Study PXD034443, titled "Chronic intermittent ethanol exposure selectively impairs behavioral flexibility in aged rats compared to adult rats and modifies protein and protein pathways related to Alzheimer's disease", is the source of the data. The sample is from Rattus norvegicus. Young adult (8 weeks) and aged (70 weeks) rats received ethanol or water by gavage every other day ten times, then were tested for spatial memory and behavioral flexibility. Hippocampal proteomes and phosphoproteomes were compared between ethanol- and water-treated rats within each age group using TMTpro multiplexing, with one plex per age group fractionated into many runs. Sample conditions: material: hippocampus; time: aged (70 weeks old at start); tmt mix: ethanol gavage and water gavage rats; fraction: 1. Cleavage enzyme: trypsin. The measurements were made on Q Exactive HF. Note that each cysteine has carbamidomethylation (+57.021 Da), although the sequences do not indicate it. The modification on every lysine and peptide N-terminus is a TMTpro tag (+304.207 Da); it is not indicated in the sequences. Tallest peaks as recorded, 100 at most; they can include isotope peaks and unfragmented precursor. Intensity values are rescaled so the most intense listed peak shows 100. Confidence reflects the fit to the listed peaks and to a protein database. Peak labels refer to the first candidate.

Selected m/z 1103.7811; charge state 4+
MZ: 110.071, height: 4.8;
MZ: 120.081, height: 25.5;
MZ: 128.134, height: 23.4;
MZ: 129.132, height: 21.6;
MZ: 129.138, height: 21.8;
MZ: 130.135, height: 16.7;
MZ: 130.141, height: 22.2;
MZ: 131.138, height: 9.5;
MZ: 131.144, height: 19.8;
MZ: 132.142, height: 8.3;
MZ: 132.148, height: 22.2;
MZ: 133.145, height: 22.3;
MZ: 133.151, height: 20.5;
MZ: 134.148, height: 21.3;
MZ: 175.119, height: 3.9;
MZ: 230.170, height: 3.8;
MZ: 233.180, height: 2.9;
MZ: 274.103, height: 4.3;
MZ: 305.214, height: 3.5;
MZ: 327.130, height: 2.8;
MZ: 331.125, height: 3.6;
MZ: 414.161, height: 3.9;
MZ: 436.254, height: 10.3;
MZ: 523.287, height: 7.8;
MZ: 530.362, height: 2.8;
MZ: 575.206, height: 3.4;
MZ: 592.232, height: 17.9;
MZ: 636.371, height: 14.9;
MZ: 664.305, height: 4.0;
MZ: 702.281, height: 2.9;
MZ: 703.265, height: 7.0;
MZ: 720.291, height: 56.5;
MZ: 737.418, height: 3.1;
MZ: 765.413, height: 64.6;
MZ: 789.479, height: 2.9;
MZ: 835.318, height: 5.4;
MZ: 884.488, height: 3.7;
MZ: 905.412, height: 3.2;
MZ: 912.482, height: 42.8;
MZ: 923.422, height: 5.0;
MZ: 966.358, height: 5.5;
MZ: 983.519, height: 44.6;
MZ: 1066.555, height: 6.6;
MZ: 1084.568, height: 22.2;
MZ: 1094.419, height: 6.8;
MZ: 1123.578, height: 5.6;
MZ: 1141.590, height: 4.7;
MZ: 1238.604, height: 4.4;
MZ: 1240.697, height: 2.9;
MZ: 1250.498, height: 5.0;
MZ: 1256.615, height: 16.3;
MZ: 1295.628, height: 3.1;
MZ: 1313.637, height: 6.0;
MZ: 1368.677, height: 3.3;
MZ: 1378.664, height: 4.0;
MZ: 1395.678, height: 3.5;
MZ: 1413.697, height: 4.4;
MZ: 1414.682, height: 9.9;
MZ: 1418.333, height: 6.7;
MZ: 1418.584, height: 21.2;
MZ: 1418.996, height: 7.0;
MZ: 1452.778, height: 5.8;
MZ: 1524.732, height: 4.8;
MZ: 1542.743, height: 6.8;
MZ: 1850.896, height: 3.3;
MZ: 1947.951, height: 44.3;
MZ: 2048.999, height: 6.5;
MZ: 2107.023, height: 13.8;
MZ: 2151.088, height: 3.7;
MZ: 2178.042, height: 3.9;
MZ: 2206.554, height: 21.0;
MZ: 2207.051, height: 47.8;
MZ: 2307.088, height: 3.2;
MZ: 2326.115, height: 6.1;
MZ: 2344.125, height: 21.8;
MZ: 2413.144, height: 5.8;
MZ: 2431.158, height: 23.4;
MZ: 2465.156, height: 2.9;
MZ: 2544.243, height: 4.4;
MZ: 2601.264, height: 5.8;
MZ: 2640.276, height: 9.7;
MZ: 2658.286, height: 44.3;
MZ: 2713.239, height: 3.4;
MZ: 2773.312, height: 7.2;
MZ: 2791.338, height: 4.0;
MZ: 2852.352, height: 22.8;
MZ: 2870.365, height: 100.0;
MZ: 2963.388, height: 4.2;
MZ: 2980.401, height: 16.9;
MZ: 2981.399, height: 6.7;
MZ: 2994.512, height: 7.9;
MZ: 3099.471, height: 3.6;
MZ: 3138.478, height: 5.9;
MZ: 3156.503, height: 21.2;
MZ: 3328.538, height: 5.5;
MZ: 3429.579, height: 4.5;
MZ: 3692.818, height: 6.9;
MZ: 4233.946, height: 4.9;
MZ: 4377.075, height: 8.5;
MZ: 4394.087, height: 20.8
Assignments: 175.119 -> y1 +R; 592.232 -> y4 +PCC; 720.291 -> y5 +Q; 835.318 -> y6 +D; 966.358 -> y7 +M; 1094.419 -> y8 +Q; 1250.498 -> y10 +GV; 1418.584 -> y12 +PA; 1850.896 -> y13 +K; 1947.951 -> y14 +P; 2048.999 -> y15 +T; 2344.125 -> y18 +HTG; 2431.158 -> y19 +S; 2544.243 -> y20 +L; 2601.264 -> y21 +G; 2658.286 -> y22 +G; 2773.312 -> y23 +N[Deamidated]; 2870.365 -> y24 +P; 3099.471 -> y26 +TQ; 3156.503 -> y27 +G; 3328.538 -> y29 +GD; 3429.579 -> y30 +T; 436.254 -> b1 +M; 523.287 -> b2 +S; 636.371 -> b3 +L; 765.413 -> b4 +E; 912.482 -> b5 +F; 983.519 -> b6 +A; 1084.568 -> b7 +T; 1141.590 -> b8 +G; 1256.615 -> b9 +D; 1313.637 -> b10 +G; 1414.682 -> b11 +T; 1542.743 -> b12 +Q; 2307.088 -> b20; 2465.156 -> b22 +GT; 2994.512 -> b24 +PK; 3692.818 -> b31; 575.206 -> y4-NH3; 703.265 -> y5-NH3; 2326.115 -> y18-H2O; 2413.144 -> y19-H2O; 2640.276 -> y22-H2O; 2852.352 -> y24-H2O; 2980.401 -> y25-H2O; 3138.478 -> y27-H2O; 1066.555 -> b7-H2O; 1123.578 -> b8-H2O; 1238.604 -> b9-H2O; 1295.628 -> b10-H2O; 1524.732 -> b12-H2O; 737.418 -> a4; 884.488 -> a5; 2206.554 -> prec^2; 274.103 -> int(TGD); 327.130 -> int(PN[Deamidated]GG); 331.125 -> int(TGDG); 530.362 -> int(PK); 110.071 -> imm. H; 120.081 -> imm. F; 305.214 -> intact tag; 128.134 -> reporter; 129.132 -> reporter; 129.138 -> reporter; 130.135 -> reporter; 130.141 -> reporter; 131.138 -> reporter; 131.144 -> reporter; 132.142 -> reporter; 132.148 -> reporter; 133.145 -> reporter; 133.151 -> reporter; 134.148 -> reporter; 2207.051 -> prec^2 13C; 2981.399 -> y25-H2O 13C
Potential peptides:
1. MSLEFATGDGTQPN[Deamidated]GGLSHTGTPKPAGVQMDQPCCR: firm, 99%
Modified residues: deamidation on N14; Chemical formula: C172[13C]14H297N49[15N]4O62S4; Calculated mass: 4411.0951 Da; Share of listed intensity explained: 90%; Backbone bonds with an ion: 30 of 35; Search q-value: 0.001; Protein: Endophilin-A1 (Sh3gl2, O35179); Protein positions: 261-296